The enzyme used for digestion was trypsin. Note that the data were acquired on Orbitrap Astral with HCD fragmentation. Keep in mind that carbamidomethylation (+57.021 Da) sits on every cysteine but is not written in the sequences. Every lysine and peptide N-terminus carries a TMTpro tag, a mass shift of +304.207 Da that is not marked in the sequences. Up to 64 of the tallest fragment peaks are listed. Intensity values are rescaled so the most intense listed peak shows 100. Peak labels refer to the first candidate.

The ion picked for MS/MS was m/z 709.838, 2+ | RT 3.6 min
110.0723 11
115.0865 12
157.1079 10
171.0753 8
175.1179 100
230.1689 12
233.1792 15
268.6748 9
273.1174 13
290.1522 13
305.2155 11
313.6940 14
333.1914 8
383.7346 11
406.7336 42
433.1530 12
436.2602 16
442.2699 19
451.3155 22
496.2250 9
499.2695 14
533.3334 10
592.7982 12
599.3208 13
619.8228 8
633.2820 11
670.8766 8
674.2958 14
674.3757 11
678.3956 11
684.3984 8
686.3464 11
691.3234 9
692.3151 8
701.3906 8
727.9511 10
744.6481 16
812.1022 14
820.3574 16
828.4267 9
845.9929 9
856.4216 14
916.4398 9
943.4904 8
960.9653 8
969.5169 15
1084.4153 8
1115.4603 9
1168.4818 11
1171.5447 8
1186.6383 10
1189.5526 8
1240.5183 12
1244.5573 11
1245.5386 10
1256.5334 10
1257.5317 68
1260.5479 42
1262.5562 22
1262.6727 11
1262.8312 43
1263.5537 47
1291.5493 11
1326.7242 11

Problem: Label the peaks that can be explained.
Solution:
mz,ion
175.1179,y1
436.2602,b1
820.3574,y6
969.5169,b5
674.2958,y5-NH3
856.4216,b4
599.3208,b2
273.1174,y2-NH3
433.1530,y3-NH3
1244.5573,b7
305.2155,cleaved tag
157.1079,y1-H2O
691.3234,y5
828.4267,a4

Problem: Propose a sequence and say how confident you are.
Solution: MYEQLCDR (secure)